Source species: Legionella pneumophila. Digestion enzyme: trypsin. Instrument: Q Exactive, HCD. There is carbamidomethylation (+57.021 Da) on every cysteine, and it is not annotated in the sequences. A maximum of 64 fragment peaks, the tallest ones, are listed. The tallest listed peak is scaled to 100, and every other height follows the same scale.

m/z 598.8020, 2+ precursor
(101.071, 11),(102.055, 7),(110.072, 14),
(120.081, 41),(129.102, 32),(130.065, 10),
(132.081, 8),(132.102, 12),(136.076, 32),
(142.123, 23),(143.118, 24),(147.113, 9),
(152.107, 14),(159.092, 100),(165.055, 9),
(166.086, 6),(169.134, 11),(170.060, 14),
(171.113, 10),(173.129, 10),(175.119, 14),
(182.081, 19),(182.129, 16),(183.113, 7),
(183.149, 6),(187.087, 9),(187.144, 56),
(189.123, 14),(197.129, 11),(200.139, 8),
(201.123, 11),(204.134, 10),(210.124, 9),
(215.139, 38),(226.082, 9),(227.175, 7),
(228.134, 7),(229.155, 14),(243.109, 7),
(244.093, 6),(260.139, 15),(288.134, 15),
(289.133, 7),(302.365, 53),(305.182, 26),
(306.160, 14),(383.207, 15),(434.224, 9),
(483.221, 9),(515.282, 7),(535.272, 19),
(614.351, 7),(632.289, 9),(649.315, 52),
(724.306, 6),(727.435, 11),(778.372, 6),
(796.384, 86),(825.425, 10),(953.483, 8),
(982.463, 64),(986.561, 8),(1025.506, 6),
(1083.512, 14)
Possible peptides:
- LTWFNTETGK (prob. 0.99)
Mods: none
Elemental formula: C55H81N13O17
Monoisotopic mass: 1195.5873 Da
Matched intensity: 56%
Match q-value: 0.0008
Protein: Protein BatD (JBJ86_04035, A0AAN5PF87)
Residues: 353-362
Precursor neutral mass: 1195.589 Da
Residues the ladder does not order: none
Peaks accounted for: 147.113 is y1; 204.134 is y2; 305.182 is y3; 434.224 is y4; 535.272 is y5; 649.315 is y6; 796.384 is y7; 982.463 is y8; 1083.512 is y9; 215.139 is b2; 129.102 is y1-H2O; 632.289 is y6-NH3; 778.372 is y7-H2O; 483.221 is y8-NH3²⁺; 197.129 is b2-H2O; 383.207 is b3-H2O; 187.144 is a2; 260.139 is int(TW-CO); 288.134 is int(TW); 102.055 is imm(E); 120.081 is imm(F); 159.092 is imm(W)